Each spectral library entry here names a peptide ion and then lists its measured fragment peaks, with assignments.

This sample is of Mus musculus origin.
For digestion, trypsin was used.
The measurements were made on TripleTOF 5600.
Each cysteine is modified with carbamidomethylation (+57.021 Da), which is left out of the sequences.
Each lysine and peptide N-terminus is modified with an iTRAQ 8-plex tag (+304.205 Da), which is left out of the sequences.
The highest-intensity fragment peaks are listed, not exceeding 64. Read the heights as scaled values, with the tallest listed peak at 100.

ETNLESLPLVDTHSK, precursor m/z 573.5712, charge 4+
- 649.341 100 "b3"
- 434.253 61 "b1"
- 538.346 50 "y2"
- 183.149 50 "internal LP-28"
- 211.144 39 "internal LP"
- 891.476 30 "b5"
- 762.426 29 "b4"
- 201.182 28
- 960.490 26 "b6-18"
- 1200.684 26 "y8"
- 675.406 25 "y3"
- 631.332 21 "b3-18"
- 517.289 20 "b2-18"
- 110.072 19 "Imm-H"
- 990.549 18 "y6"
- 451.316 18 "y1"
- 219.193 17
- 535.300 17 "b2"
- 776.453 15
- 425.239 14 "internal PLVD"
- 978.500 12 "b6"
- 145.105 11
- 143.103 11
- 734.430 10 "a4"
- 1103.632 10 "y7"
- 305.211 9 "intact tag"
- 621.348 9 "a3"
- 173.129 8
- 239.115 8 "internal TH"
- 648.342 7
- 896.481 7
- 205.191 6
- 873.468 6
- 310.214 6 "internal PLV"
- 776.456 6 "y4"
- 199.072 6 "internal ES-18"
- 153.109 6
- 141.098 6
- 147.109 5
- 284.161 5
- 891.482 5 "y5"
- 605.317 5
- 312.156 5
- 406.257 5 "a1"
- 203.184 5
- 491.273 5
- 1182.674 4 "y8-18"
- 225.098 4 "internal HS"
- 972.537 4 "y6-18"
- 943.464 4
- 243.134 4 "internal LE"
- 216.099 4 "internal TN"
- 185.165 4
- 663.345 4 "internal PLVDTH"
- 139.087 4
- 635.350 4
- 433.252 4
- 457.222 4
- 217.082 4 "internal ES"
- 102.056 4 "Imm-E"
- 657.391 4 "y9^2+"
- 508.275 4
- 195.087 4
- 744.414 4 "b4-18"
Posterior probability: 99%

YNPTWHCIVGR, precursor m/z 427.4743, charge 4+
- 305.211 100 "intact tag"
- 160.087 83
- 136.075 82 "Imm-Y"
- 604.325 70 "y5"
- 201.181 62
- 741.380 57 "y6"
- 110.072 49 "Imm-H"
- 451.317 44
- 159.091 41 "Imm-W"
- 468.277 40 "b1"
- 145.103 38
- 331.209 34 "y3"
- 246.128 31
- 175.120 31 "y1"
- 219.191 29
- 141.095 28
- 203.184 25
- 143.097 24
- 147.109 24
- 143.109 22
- 232.141 21 "y2"
- 444.289 21 "y4"
- 491.292 20
- 162.095 19
- 741.406 19
- 159.104 19
- 324.146 19
- 130.064 19
- 221.196 18
- 279.097 18
- 323.219 18
- 418.303 17
- 451.303 17
- 163.111 17
- 215.117 17 "y2-17"
- 298.096 17
- 404.279 17
- 927.460 16 "y7"
- 188.150 16
- 304.231 16
- 418.288 15
- 452.282 13
- 132.081 13
- 1028.507 13 "y8"
- 440.272 12
- 199.108 12
- 331.143 12
- 523.310 12
- 222.103 12
- 587.304 12 "y5-17"
- 171.060 12
- 582.318 12 "b2"
- 440.289 11 "a1"
- 171.114 11
- 604.366 11
- 155.090 11
- 202.105 11
- 224.122 11
- 161.113 11
- 910.429 11 "y7-17"
- 737.508 11
- 708.339 11
- 850.539 10
- 485.304 10
Posterior probability: 99%

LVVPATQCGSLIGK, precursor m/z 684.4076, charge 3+
- 616.429 100 "b3"
- 517.361 71 "b2"
- 418.293 59 "b1"
- 508.336 52 "y2"
- 621.420 36 "y3"
- 784.512 15 "b5"
- 201.183 15
- 451.313 13 "y1"
- 305.209 12 "intact tag"
- 219.192 11
- 203.183 11
- 252.132 11
- 287.080 9 "internal CGS-18"
- 141.100 9 "internal PA-28"
- 1013.628 9 "b7"
- 390.299 8 "a1"
- 588.432 8 "a3"
- 489.371 8 "a2"
- 147.109 7
- 305.090 7 "internal CGS"
- 169.095 7 "internal PA"
- 221.194 7
- 885.558 6 "b6"
- 270.146 6
- 145.103 6
- 734.494 5
- 878.555 5 "y6"
- 143.105 5
- 867.562 5 "b6-18"
- 133.041 5 "Imm-C(cam)"
- 398.198 5 "internal PATQ"
- 230.113 5 "internal TQ"
- 223.201 5
- 398.215 5
- 205.189 5
- 218.058 4 "internal CG"
- 380.196 4
- 272.071 4
- 269.162 4
- 1299.714 4 "b10-18"
- 139.089 4
- 821.542 4 "y5"
- 1038.606 4 "y7"
- 885.598 3
- 995.589 3
- 141.090 3
- 1013.661 3
- 376.246 3
- 617.452 3
- 1173.664 3 "b8"
- 304.225 3
- 734.515 3 "y4"
- 785.530 3
- 149.116 3
- 878.586 3
- 290.155 3
- 400.163 3
- 397.129 3
- 509.352 3
- 1038.566 2
- 516.361 2
- 160.087 2
- 240.136 2
- 287.173 2
Posterior probability: 99%

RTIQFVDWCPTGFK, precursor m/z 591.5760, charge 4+
- 451.317 100 "y1"
- 1164.657 89
- 1164.694 64
- 1164.675 60 "b7"
- 201.180 56
- 219.192 48
- 159.089 43 "Imm-W"
- 130.062 41
- 803.503 35 "b4"
- 404.277 32
- 950.573 30 "b5"
- 655.410 28 "y3"
- 143.109 25
- 305.211 22 "intact tag"
- 133.041 21
- 110.068 17
- 145.104 17
- 853.513 16 "y5"
- 550.386 16
- 160.085 16
- 1335.862 15
- 790.478 15
- 766.439 15
- 1743.098 14
- 145.096 14
- 950.566 14
- 143.096 13
- 522.354 13
- 803.529 13
- 147.107 13
- 171.110 13
- 1772.073 13
- 756.453 13 "y4"
- 171.057 12
- 185.090 12
- 598.386 12 "y2"
- 658.411 12 "b3-17"
- 921.581 12
- 163.109 11
- 1022.572 11
- 132.079 11
- 141.090 11
- 153.107 11
- 775.519 11
- 203.183 10
- 311.174 10
- 1290.713 10
- 835.523 10
- 525.321 10 "b6^2+"
- 786.479 10 "b4-17"
- 675.459 9 "b3"
- 1350.756 9 "b8"
- 323.220 9
- 684.382 9
- 679.431 8
- 405.199 8
- 922.573 8 "a5"
- 141.101 8
- 668.416 8
- 1322.749 8 "a8"
- 187.083 8
- 221.190 8
- 130.085 8
- 950.596 8
Posterior probability: 99%